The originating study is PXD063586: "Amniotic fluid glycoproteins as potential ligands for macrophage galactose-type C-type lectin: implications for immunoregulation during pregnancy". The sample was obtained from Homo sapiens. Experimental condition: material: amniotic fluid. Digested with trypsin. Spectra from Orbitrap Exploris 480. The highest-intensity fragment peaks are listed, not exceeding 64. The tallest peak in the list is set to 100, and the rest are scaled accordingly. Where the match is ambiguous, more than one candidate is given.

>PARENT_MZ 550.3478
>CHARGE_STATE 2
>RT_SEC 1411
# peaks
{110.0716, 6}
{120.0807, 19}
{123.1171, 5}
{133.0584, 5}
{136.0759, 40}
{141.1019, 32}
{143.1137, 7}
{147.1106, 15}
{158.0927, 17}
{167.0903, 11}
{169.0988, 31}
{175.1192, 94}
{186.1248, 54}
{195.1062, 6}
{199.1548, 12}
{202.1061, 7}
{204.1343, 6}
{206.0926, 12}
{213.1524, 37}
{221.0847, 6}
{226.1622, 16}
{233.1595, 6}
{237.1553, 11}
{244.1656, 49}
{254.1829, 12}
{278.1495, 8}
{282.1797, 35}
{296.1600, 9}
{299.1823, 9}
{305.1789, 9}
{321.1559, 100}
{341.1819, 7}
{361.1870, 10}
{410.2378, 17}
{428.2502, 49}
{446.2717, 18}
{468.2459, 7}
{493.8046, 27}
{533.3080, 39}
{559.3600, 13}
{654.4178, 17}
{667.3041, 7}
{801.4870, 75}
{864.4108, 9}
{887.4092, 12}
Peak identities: 147.11 y1+, 244.17 y2+, 428.25 y4+, 654.42 y6+, 801.49 y7+, 493.80 y8++, 446.27 b3+, 559.36 b4+, 410.24 y4-H2O+, 282.18 b2-NH3+, 120.08 immonium F
Assignment: LK(+57.02)FIIPSPK
Probability: 85%
Runners-up: another sequence or form (confidence 15%)
Modifications: carbamidomethylation on K2; Molecular formula: C54H90N12O12; Mass error: +0.8 ppm; Bond coverage: 7 of 8; Protein: Apolipoprotein B-100 (APOB, P04114); Species: Homo sapiens; Measured neutral mass: 1098.681 Da; Residues whose order the peaks leave open: P6-S7